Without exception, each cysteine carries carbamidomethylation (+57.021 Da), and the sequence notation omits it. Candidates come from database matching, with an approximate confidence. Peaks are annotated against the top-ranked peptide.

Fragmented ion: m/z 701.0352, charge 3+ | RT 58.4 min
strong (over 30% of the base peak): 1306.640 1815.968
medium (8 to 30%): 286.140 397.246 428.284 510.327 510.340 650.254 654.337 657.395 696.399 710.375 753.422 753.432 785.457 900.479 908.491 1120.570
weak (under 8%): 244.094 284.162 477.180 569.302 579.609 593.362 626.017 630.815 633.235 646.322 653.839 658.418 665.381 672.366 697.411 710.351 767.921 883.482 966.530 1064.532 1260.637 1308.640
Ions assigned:
mz,ion
428.28,y4
657.40,y6
785.46,y7
900.48,y8
1120.57,y10
1306.64,y11
710.38,y12++
1815.97,y16
908.49,y16++
286.14,b3
569.30,b6
244.09,internal-DQ
284.16,internal-PVS
397.25,internal-IPVS
510.33,internal-PVSLI
Candidate: DGIPVSLIWGYDQTQPIAK, probability 99%
Elemental formula: C97H149N23O29
Calculated monoisotopic mass: 2100.0892 Da
Explained intensity: 63%
Cleavages seen: 9 of 18
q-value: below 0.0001
Protein: RHS repeat protein (D1632_15390, A0A3M7L862)
Protein positions: 891-909
Taxon: Chryseobacterium nematophagum
Observed mass: 2100.084 Da
Order not fixed by the main ion series: D1-I3, P4-S6, G10-Y11, T14-Q15, P16-K19

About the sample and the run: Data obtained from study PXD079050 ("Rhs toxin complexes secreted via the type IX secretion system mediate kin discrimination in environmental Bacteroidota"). In terms of species, the sample is from Chryseobacterium nematophagum. Experimental condition: material: culture supernatant (secreted proteins); genotype: wild type; time: overnight culture; extract: TCA precipitation. The sample was digested using trypsin. Data acquired on timsTOF HT.